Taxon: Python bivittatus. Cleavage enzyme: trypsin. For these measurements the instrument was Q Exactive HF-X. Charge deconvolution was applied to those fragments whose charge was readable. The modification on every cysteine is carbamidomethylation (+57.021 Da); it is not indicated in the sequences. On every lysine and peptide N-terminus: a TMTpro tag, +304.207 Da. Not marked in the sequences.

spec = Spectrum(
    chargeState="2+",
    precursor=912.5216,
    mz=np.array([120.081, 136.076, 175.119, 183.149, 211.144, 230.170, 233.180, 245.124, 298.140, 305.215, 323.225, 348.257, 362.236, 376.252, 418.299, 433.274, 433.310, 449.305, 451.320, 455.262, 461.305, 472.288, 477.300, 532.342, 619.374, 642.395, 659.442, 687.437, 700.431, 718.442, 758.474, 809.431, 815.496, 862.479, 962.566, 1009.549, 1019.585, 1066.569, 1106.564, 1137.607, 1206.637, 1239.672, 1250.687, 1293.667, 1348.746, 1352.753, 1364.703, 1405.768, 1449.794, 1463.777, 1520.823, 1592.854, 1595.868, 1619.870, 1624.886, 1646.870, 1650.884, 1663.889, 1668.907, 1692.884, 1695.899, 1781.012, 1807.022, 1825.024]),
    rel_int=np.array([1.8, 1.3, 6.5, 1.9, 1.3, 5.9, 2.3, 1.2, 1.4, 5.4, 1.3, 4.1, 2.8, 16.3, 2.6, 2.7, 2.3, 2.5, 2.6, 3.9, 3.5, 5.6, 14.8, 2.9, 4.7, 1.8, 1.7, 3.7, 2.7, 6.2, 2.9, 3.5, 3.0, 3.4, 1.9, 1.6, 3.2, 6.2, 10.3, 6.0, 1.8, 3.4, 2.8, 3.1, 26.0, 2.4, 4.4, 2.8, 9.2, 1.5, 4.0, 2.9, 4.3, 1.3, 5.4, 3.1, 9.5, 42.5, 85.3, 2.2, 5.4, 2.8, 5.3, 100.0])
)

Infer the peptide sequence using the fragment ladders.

Precursor record: m/z 912.5216 | charge 2+ | neutral mass 1823.029 Da.

y series, read from the C-terminus, beginning at water plus a proton (19.018):
y1 175.119: +156.101 = R
y? 472.288: +297.169 = residues not identified by this step
y? 642.395: +170.107 = a gap that may be A + V, or G + L/I (this step gives no order)
y? 862.479: +220.084 = a gap that may be G + Y (this step gives no order)
y? 1009.549: +147.070 = F
y? 1066.569: +57.020 = G
y? 1137.607: +71.038 = A
y? 1250.687: +113.080 = L/I
Subtract the last y ion from the whole peptide (MH+): 573.35 = residues not identified by this step

We read the b series from the N-terminus, starting from a proton (1.007):
b1 376.252: +375.245 = A with the terminal +304.21
b2 477.300: +101.048 = T
b4 687.437: +210.137 = a gap that may be L/I + P (this step gives no order)
b5 758.474: +71.037 = A
b6 815.496: +57.022 = G
b7 962.566: +147.070 = F
b8 1019.585: +57.019 = G
b10 1239.672: +220.087 = a gap that may be G + Y (this step gives no order)
b11 1352.753: +113.081 = L/I
b12 1449.794: +97.041 = P
What remains between the final b ion and the whole peptide (MH+, less water)? 356.23 = residues not identified by this step

b 477.300 plus y 1250.687 differs from the neutral mass plus two protons by 97.06 = P
b 1019.585 plus y 642.395 differs from the neutral mass plus two protons by 163.06 = Y
b 1239.672 plus y 642.395 differs from the neutral mass plus two protons by 57.02 = G
b 1449.794 plus y 175.119 differs from the neutral mass plus two protons by 200.13 = a gap that may be L/I + S, or T + V (this step gives no order)

The steps fix ATPLAGFGYGLP<200.13>R, where a mass stands for residues that they leave open. Leu and Ile weigh the same, so both are written L.

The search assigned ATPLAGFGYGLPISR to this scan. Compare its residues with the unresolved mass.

IS accounts for the 200.13 gap (calc. 200.116).
Whole peptide: calculated 1823.027 Da, measured 1823.029.

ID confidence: near certain, 99%
Matched peaks: {"y1": 175.119, "y4": 472.288, "y6": 642.395, "y8": 862.479, "y9": 1009.549, "y10": 1066.569, "y11": 1137.607, "y12": 1250.687, "b1": 376.252, "b2": 477.300, "b4": 687.437, "b5": 758.474, "b6": 815.496, "b7": 962.566, "b8": 1019.585, "b10": 1239.672, "b11": 1352.753, "b12": 1449.794, "y2-17": 245.124, "y4-17": 455.262, "a1": 348.257, "a2": 449.305, "a4": 659.442, "imm F": 120.081, "imm Y": 136.076, "intact tag": 305.215}